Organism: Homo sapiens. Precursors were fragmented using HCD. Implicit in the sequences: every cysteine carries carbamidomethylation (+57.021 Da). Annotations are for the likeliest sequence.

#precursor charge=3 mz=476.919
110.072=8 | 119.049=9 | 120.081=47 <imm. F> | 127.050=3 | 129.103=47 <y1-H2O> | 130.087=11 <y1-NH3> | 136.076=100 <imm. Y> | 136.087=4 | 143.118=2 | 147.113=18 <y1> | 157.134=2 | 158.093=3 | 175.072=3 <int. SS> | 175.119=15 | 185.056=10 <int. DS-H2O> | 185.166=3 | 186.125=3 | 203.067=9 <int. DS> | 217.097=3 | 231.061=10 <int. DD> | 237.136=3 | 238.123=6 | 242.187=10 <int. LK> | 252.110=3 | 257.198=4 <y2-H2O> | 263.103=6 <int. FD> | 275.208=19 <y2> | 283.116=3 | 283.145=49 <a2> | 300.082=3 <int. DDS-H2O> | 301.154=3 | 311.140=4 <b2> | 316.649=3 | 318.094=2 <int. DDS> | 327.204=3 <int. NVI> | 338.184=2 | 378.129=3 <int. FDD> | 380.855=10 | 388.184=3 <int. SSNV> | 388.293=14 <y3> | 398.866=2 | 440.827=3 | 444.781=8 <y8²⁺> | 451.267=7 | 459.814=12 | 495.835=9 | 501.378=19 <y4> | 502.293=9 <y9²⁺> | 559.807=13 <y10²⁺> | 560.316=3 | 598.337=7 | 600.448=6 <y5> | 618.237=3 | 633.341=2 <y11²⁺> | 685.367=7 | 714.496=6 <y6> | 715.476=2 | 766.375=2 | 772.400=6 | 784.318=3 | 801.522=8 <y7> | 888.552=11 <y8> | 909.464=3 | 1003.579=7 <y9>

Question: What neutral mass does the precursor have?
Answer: 1427.735 Da, found by subtracting 1.00728 from the m/z and multiplying the difference by 3.

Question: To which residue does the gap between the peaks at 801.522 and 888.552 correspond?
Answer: They sit 87.030 apart, and that matches serine (S) (residue mass 87.032).

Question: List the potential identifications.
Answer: YFDDSSNVILKK (confident, 99%)
Probable second peptide in the scan: GDNHVHSSFIYR (3+, m/z 477.90): y1 175.119, y2 338.184, y3 451.267, y4 598.337, y5 685.367, y6 772.400, y7 909.464